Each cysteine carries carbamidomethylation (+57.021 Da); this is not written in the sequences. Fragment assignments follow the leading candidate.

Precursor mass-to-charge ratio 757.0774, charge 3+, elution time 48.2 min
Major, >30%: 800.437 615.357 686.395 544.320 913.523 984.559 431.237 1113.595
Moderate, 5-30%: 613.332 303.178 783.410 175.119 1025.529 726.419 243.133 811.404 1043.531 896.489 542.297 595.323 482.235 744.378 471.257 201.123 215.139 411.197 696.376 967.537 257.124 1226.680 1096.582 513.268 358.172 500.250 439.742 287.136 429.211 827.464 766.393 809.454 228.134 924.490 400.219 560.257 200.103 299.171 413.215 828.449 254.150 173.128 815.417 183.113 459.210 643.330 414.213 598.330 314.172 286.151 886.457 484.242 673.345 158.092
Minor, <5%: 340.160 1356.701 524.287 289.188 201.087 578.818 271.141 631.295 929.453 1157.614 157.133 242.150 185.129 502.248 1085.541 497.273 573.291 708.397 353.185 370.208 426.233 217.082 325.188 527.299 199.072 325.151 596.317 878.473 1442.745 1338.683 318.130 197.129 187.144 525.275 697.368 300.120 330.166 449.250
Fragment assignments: y1 +R (175.119), y2 +Q (303.178), y3 +Q (431.237), y4 +L (544.320), y5 +A (615.357), y6 +A (686.395), y7 +N (800.437), y8 +L (913.523), y9 +A (984.559), y10 +E (1113.595), y11 +L (1226.680), y13 +SE (1442.745), b2 +LS (201.123), b4 +AQ (400.219), b5 +A (471.257), b6 +A (542.297), b7 +A (613.332), b8 +L (726.419), b9 +T (827.464), b11 +SE (1043.531), b14 +LEA (1356.701), y1-NH3 (158.092), y2-NH3 (286.151), y3-NH3 (414.213), y4-NH3 (527.299), y5-NH3 (598.330), y7-NH3 (783.410), y9-NH3 (967.537), y10-NH3 (1096.582), b2-H2O (183.113), b3-H2O (254.150), b6-H2O (524.287), b7-H2O (595.323), b8-H2O (708.397), b9-H2O (809.454), b10-H2O (896.489), b11-H2O (1025.529), b14-H2O (1338.683), a2 (173.128), int(AL-CO) (157.133), int(AL) (185.129), int(LT-CO) (187.144), int(LT-H2O) (197.129), int(SE-H2O) (199.072), int(AQ) (200.103), int(EA) (201.087), int(LT) (215.139), int(SE) (217.082), int(LN) (228.134), int(LQ) (242.150), int(EL) (243.133), int(QQ) (257.124), int(AQA) (271.141), int(SAQ) (287.136), int(ALN) (299.171), int(TSE-H2O) (300.120), int(LEA) (314.172), int(TSE) (318.130), int(SEL) (330.166), int(SAQA) (358.172), int(LQQ) (370.208), int(SELE) (459.210)
Match: LSAQAAALTSELEALNAALQQR
ID confidence: 0.99
Alternatives: none close
Mods: none; Formula: C96H165N29O34; Monoisotopic mass: 2268.2074 Da; Intensity explained: 79%; Bonds covered: 18 of 21; Protein's organism: Sus scrofa; Measured neutral mass: 2268.210 Da; Order taken from the database: L1-S2, A3-Q4, S10-E11

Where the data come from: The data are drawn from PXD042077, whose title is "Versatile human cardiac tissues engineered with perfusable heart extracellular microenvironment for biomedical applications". Organism: Sus scrofa domesticus. Decellularized porcine heart extracellular matrix (HEM) hydrogel, used as a scaffold for engineered human cardiac tissues, was profiled by bottom-up proteomics. The design tests reproducibility across production batches from one donor (A#1–A#3) and across different donor hearts (A, B, C). Sample conditions: material: decellularized heart extracellular matrix hydrogel. Digest: trypsin. Peptides were fragmented with HCD and the spectra were recorded on Q Exactive HF.